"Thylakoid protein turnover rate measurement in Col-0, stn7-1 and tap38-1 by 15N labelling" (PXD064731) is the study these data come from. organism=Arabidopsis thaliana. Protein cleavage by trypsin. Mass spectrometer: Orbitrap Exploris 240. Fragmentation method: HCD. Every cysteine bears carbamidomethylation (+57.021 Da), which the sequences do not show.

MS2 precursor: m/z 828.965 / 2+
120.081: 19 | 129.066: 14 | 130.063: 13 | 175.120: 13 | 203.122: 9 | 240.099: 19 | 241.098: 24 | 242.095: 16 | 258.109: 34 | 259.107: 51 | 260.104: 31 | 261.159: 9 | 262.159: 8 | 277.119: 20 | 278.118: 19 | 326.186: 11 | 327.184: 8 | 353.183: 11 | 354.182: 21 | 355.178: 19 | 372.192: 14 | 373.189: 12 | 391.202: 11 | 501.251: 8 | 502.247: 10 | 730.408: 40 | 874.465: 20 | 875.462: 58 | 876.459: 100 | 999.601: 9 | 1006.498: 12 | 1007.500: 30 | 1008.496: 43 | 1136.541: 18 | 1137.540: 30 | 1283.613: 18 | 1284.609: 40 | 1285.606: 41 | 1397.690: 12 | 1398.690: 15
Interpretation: MVLNEANLTNAVLVR
Estimated confidence: 0.60
Close rivals: anything else (prob. 0.40)
Labelled peaks:
y(1) 175.120
y(9) 999.601
b(3)-18 326.186
a(2) 203.122